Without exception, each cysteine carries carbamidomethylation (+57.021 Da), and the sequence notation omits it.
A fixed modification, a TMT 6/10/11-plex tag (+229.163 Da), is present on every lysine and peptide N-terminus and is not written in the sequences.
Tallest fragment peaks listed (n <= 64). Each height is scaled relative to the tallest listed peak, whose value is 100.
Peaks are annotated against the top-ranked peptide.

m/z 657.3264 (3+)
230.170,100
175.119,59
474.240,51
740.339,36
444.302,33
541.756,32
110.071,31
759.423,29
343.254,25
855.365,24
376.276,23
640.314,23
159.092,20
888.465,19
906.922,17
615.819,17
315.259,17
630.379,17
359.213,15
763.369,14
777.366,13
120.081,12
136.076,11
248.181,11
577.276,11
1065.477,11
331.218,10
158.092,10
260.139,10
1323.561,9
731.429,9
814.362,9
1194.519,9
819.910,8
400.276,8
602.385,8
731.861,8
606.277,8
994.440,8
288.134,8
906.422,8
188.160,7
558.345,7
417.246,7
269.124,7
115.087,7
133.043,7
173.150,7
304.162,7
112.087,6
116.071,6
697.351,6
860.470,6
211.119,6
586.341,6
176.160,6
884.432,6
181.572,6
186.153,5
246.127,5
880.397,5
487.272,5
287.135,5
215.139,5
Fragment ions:
* 175.119 = y1
* 304.162 = y2
* 417.246 = y3
* 577.276 = y4
* 740.339 = y5
* 855.365 = y6
* 541.756 = y8²⁺
* 606.277 = y9²⁺
* 814.362 = y12²⁺
* 343.254 = b1
* 444.302 = b2
* 630.379 = b3
* 759.423 = b4
* 888.465 = b5
* 615.819 = b8²⁺
* 697.351 = b9²⁺
* 777.366 = b10²⁺
* 158.092 = y1-NH3
* 287.135 = y2-NH3
* 994.440 = y7-NH3
* 1065.477 = y8-NH3
* 1194.519 = y9-NH3
* 1323.561 = y10-NH3
* 315.259 = a1
* 602.385 = a3
* 731.429 = a4
* 860.470 = a5
* 260.139 = int. TW-CO
* 288.134 = int. TW
* 112.087 = imm(R-NH3)
* 133.043 = imm(C(cam))
* 136.076 = imm(Y)
* 159.092 = imm(W)
* 230.170 = intact tag
Leading candidate: LTWEEARDYCLER 0.99
Formula: C83[13C]4H133N22[15N]O27S | Theoretical neutral mass: 1968.9567 Da | Precursor error: +0.4 ppm | Explained intensity: 64% | Bonds covered: 11 of 12 | Protein match: Brevican core protein (Bcan, Q61361) | Protein positions: 267-279 | Taxon: Mus musculus | Residues whose order the peaks leave open: A6-R7

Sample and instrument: Sample origin: Mus musculus. Sample conditions: strain: C57BL/6J background; material: hippocampus; time: postnatal day 20; extract: total proteome (phospho-enrichment flow-through), high-pH reversed-phase fraction; tmt mix: 5 control and 5 Ndr1/2 double knockout hippocampi; fraction: high-pH fraction 4. The digest was prepared with trypsin. Setup: Orbitrap Eclipse, HCD.